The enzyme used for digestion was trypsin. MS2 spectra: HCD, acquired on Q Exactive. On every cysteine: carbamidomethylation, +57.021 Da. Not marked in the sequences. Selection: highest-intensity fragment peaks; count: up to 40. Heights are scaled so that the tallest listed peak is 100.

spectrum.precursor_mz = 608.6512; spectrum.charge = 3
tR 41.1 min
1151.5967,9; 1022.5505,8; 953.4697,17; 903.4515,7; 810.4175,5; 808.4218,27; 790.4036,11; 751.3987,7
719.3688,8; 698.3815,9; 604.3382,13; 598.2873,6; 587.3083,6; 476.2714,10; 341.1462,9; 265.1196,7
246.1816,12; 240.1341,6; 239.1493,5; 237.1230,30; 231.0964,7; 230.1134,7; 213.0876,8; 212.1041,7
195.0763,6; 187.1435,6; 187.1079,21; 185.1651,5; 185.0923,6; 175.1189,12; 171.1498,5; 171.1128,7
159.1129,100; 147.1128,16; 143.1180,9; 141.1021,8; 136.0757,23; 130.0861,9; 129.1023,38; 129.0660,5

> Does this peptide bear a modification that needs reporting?
None.

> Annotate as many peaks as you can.
129.1023 (y1-H2O), 130.0861 (y1-NH3), 143.1180 (int(LG-CO)), 147.1128 (y1), 159.1129 (a2), 171.1128 (int(LG)), 187.1079 (b2), 212.1041 (int(TQ-H2O)), 213.0876 (int(ET-H2O)), 230.1134 (int(TQ)), 231.0964 (int(ET)), 246.1816 (y2), 476.2714 (y4), 587.3083 (y5-NH3), 751.3987 (y6), 790.4036 (y7-H2O), 808.4218 (y7), 810.4175 (y14-H2O++), 1022.5505 (y9), 1151.5967 (y10)

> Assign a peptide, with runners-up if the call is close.
SVETQKETLGFQTEVK
Chance of being right: 0.99

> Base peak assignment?
The identity of the m/z 159.1129 peak is a2: the first 2 residues (SV), charge 1+, minus CO.

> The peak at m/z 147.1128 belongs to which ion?
What appears at m/z 147.1128 is y1, namely the last residue (K), charge 1+.

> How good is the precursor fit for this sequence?
By calculation the m/z is 608.6510, which means an error of +0.3 ppm.

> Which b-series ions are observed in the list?
b2.